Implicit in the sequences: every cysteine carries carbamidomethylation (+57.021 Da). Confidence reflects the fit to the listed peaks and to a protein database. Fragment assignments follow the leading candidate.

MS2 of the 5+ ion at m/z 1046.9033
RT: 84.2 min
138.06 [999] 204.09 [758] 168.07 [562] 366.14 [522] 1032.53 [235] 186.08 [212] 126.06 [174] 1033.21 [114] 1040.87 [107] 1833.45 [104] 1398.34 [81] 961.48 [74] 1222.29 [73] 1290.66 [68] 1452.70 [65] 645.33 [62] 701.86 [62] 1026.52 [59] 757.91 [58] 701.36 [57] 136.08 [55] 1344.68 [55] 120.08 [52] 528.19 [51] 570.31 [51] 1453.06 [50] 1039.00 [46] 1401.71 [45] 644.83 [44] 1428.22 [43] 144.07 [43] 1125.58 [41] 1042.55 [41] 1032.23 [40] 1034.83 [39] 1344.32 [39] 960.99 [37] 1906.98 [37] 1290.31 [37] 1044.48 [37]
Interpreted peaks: no ion series assigned
Hits: none found
Precursor neutral mass: 5229.480 Da

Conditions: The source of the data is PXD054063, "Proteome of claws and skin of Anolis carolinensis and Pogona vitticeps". The study's record names Anolis carolinensis and Pogona vitticeps. The sample: material: back skin. Digestion was done with trypsin. Fragment spectra were generated by HCD and measured on Orbitrap Exploris 480.